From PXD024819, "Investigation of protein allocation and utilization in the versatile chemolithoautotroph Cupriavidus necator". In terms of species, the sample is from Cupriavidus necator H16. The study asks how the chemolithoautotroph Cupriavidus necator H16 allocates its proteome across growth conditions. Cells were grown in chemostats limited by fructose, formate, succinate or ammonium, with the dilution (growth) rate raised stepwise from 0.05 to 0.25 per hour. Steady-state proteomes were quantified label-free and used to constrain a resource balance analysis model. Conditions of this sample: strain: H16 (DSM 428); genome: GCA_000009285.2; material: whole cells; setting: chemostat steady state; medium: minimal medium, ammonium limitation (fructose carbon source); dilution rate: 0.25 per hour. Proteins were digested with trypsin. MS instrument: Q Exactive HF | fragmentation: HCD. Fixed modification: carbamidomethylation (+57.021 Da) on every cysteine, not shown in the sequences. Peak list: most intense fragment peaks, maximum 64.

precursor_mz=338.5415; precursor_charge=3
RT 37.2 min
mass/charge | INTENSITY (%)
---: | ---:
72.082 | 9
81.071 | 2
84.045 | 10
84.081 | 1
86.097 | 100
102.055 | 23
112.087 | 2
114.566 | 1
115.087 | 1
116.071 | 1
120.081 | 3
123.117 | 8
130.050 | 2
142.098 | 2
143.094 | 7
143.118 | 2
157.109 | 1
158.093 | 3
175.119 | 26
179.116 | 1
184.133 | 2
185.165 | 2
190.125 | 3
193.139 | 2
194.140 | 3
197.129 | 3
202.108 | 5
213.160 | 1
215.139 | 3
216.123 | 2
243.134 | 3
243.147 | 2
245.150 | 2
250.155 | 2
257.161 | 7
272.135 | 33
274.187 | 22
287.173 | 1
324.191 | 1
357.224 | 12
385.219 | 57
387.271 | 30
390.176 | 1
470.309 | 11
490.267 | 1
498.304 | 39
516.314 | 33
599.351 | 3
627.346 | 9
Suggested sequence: RDLLEIVR (very high)
Mods: none
Elemental formula: C44H80N14O13
Calculated mass: 1012.6029 Da
Share of listed intensity explained: 88%
Bonds covered: 6 of 7
Organism: Cupriavidus necator
Neutral mass: 1012.603 Da
Order not shown by the fragments: R1-D2
Labelled peaks:
  175.119 y1
  274.187 y2
  387.271 y3
  194.140 y3++
  516.314 y4
  272.135 b2
  385.219 b3
  498.304 b4
  627.346 b5
  157.109 y1-H2O
  158.093 y1-NH3
  257.161 y2-NH3
  357.224 a3
  470.309 a4
  599.351 a5
  185.165 int(IV-CO)
  213.160 int(IV)
  215.139 int(LE-CO)
  243.134 int(LE)
  72.082 imm V
  84.045 imm E-H2O
  86.097 imm L/I
  102.055 imm E
  112.087 imm R-NH3